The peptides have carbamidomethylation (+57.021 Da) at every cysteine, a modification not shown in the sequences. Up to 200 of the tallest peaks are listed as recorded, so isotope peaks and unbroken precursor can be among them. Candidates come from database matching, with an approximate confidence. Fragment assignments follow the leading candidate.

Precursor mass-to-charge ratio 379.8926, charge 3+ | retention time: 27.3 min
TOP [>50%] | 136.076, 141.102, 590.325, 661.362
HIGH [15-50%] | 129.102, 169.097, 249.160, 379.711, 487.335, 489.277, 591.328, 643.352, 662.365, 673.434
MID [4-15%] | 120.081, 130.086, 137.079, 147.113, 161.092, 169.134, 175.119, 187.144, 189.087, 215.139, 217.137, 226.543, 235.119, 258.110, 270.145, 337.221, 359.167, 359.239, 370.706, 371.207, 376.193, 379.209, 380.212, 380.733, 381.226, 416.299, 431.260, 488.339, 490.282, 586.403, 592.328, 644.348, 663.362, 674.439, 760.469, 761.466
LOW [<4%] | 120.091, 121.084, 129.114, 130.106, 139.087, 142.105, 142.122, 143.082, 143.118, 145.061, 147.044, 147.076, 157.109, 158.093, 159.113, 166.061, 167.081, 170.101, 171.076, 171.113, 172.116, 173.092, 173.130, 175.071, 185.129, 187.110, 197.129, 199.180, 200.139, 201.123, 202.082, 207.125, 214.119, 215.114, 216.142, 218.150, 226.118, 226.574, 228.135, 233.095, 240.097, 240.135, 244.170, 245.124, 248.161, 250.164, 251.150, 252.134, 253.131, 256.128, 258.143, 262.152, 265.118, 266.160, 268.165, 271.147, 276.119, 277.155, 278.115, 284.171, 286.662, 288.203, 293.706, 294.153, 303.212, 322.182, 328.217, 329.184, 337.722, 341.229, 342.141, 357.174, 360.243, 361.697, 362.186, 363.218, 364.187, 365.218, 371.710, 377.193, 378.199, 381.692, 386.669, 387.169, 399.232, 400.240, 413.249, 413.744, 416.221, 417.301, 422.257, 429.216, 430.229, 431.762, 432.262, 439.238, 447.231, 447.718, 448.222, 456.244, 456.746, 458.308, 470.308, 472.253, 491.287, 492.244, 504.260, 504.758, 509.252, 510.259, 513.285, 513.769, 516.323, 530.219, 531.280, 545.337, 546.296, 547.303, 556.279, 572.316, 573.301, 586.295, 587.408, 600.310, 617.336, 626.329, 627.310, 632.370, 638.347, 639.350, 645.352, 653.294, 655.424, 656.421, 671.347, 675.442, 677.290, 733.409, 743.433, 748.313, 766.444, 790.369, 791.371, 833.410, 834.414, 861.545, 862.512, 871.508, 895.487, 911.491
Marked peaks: y1 +K (147.113), y2 +R (303.212), y3 +L (416.299), y4 +A (487.335), y4++ (244.170), y5 +V (586.403), y5++ (293.706), y6 +S (673.434), y6++ (337.221), y7 +S (760.469), y8++ +T (431.260), b2 +YI (277.155), y1-H2O (129.102), y1-NH3 (130.086), y3-NH3++ (200.139), y4-NH3 (470.308), y6-H2O (655.424), y6-H2O++ (328.217), y7-NH3 (743.433), y8-H2O++ (422.257), a2 (249.160), int. SVA-H2O (240.135), int. TSS-H2O (258.110), int. SVA (258.143), int. TSS (276.119), int. ALR (341.229), imm. R (129.114), imm. Y (136.076), y1-H2O M+1 (130.106), imm. Y M+1 (137.079), a2 M+1 (250.164), y6++ M+1 (337.722), y3 M+1 (417.301), y8++ M+1 (431.762), y8++ M+2 (432.262), y4 M+1 (488.339), y5 M+1 (587.408), y6 M+1 (674.439), y6 M+2 (675.442), y7 M+1 (761.466)
Proposed peptides: {"YITSSVALRK": "99%"}
Chemical formula: C51H88N14O15; Mass error: +0.5 ppm; Intensity explained: 25%; Cleavages seen: 8 of 9; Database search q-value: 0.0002; Source protein: Flavoprotein (Ferpe_0432, H9UAM9); Position in protein: 201-210; Species: Fervidobacterium pennivorans; Observed mass: 1136.656 Da; Order taken from the database: Y1-I2

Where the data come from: organism=Fervidobacterium pennivorans DSM 9078. The sample: strain: DSM 9078; genome: CP003260. The enzyme used for digestion was trypsin. The mass spectrometer used for acquisition was Orbitrap Exploris 480.